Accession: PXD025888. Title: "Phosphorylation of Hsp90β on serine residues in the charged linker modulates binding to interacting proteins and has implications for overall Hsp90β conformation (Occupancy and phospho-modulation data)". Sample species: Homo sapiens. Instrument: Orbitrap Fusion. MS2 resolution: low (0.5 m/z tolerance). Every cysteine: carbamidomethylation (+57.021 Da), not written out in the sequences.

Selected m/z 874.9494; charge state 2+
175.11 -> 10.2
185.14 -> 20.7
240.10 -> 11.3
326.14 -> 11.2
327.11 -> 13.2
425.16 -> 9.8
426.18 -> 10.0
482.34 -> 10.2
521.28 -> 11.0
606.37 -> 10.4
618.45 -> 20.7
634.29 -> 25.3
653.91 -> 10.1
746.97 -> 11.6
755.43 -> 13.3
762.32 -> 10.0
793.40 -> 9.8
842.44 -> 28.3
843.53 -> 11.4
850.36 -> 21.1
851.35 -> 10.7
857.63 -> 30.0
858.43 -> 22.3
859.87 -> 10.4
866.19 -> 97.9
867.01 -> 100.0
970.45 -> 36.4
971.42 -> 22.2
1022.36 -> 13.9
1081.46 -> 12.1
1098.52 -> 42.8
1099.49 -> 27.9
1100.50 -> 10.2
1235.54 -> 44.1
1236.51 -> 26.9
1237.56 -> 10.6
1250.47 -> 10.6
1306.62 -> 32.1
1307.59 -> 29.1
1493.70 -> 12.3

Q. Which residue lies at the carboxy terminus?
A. Arginine, symbol R.

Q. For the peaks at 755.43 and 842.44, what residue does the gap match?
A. The separation is 87.01, consistent with serine (S) at residue mass 87.03.

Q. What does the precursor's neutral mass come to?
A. Mass (neutral) 1747.884 Da, computed as (m/z − 1.00728) × 2.

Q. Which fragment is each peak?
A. {"185.14": "y1", "482.34": "y4", "755.43": "y7", "842.44": "y8", "970.45": "y9", "1098.52": "y10", "1235.54": "y11", "618.45": "y11++", "1306.62": "y12", "653.91": "y12++", "746.97": "y14++", "1081.46": "y10-NH3", "240.10": "b2-NH3", "326.14": "b3-H2O", "327.11": "b3-NH3", "425.16": "b4-H2O", "426.18": "b4-NH3", "762.32": "b7-NH3", "1250.47": "b12-NH3", "634.29": "b6-NH3 or b12++", "866.19": "p-H2O++", "843.53": "y8 M+1", "971.42": "y9 M+1", "1099.49": "y10 M+1", "1236.51": "y11 M+1", "1307.59": "y12 M+1"}

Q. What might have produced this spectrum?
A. QQSVAHQQSGSELALR[Label:13C(6)15N(4)] (prob. 99%)

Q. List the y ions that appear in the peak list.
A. y1, y4, y7, y8, y9, y10, y11, y12 and y14.

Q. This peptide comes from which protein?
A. Kinesin-like protein KIF20A (KIF20A, O95235), residues 660 to 675.